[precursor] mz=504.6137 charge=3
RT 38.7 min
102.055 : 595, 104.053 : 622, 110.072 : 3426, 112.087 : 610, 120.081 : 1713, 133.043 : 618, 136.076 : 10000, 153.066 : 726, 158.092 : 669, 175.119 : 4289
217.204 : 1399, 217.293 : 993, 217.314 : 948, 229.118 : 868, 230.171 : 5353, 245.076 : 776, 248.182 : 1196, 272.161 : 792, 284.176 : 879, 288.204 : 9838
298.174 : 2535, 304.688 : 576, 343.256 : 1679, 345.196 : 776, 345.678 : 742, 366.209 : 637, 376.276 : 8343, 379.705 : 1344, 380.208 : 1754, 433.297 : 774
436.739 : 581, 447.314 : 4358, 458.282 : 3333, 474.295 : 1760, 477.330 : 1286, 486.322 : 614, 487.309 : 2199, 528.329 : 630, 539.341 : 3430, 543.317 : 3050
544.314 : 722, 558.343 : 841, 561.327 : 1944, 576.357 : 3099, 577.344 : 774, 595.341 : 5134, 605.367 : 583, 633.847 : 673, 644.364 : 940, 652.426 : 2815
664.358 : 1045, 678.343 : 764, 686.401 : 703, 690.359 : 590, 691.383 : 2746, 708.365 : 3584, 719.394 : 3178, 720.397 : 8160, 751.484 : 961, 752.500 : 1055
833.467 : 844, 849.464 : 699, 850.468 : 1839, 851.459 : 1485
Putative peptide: [+229.1629]-IMSM[+15.9949]IDEAK[+229.1629]
Reliability: 99%
Other contenders: -
Precursor error: +3.4 ppm | Backbone bonds with an ion: 8 of 8 | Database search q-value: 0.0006 | Source protein: Apolipoprotein A-I (Apoa1, P04639) | Stretches of unproven order: none
Annotated peaks:
y1+ 376.276
y2+ 447.314
y3+ 576.357
y4+ 691.383
b1+ 343.256
b2+ 474.295
b3+ 561.327
b4+ 708.365
y3-H2O+ 558.343
b3-H2O+ 543.317
b4-CH4SO+ 644.364
b4-H2O+ 690.359
E immonium 102.055
M immonium 104.053
tag ion 230.171

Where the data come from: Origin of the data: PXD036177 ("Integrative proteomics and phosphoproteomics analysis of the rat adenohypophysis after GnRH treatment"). The sample under study is from Rattus norvegicus. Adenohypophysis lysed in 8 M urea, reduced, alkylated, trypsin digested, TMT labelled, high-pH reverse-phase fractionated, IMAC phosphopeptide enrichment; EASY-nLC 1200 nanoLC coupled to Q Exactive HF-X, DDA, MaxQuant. Experimental condition: material: adenohypophysis; multiplexed conditions: negative control and GnRH (gonadorelin) treated. Protease used: trypsin. The peptide ions were fragmented by HCD.